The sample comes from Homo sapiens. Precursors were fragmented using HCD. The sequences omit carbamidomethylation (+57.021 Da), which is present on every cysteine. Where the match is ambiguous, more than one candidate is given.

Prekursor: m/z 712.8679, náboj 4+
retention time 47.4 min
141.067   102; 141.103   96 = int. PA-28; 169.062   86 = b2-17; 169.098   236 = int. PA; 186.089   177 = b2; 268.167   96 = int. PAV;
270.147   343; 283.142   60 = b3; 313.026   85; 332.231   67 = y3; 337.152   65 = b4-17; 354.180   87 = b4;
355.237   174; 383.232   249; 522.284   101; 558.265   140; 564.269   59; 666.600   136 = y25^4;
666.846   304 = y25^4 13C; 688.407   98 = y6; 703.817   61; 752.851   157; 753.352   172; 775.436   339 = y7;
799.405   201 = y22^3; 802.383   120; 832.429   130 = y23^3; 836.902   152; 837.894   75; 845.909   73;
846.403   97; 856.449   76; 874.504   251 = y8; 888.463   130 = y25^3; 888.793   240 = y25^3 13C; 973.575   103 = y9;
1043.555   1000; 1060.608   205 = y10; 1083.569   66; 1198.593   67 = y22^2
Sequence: ANPAVTEAN(deam)GHIHFDNVSVVSLQDGKK
Match confidence: 80%
Other contenders: ANPAVTEANGHIHFDN(deam)VSVVSLQDGKK - 10%
The fragments leave the site open.
Species: Homo sapiens
Measured neutral mass: 2847.442 Da